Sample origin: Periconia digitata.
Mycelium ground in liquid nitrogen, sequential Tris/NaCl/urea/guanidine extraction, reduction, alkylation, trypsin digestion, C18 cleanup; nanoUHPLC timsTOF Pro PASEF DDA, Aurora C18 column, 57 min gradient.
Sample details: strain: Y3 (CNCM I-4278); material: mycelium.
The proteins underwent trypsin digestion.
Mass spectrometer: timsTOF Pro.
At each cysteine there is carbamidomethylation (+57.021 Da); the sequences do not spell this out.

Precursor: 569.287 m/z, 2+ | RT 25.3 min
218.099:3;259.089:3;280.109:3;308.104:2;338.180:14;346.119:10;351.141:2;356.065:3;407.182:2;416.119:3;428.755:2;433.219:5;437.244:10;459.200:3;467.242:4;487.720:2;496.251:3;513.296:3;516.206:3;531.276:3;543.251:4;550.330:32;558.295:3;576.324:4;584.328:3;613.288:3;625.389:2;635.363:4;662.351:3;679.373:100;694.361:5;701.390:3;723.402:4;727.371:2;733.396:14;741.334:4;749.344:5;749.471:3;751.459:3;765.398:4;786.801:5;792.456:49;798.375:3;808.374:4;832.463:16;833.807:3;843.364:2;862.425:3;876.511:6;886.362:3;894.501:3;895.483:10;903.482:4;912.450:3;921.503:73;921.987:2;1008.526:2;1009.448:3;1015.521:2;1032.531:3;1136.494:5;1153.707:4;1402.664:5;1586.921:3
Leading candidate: SEELEIVYR
Certainty: near certain
Mods: none
Elemental formula: C50H80N12O18
Intensity explained: 60%
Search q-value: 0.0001
Neutral mass: 1136.559 Da
Order not shown by the fragments: S1-E2, Y8-R9
Peak assignments: y5 = 679.37; y7 = 921.50; y6 = 792.46; y4 = 550.33; y2 = 338.18; y3 = 437.24; b3 = 346.12; y7-H2O = 903.48; b4 = 459.20; int(EE) = 259.09; y5-NH3 = 662.35; y8-H2O = 1032.53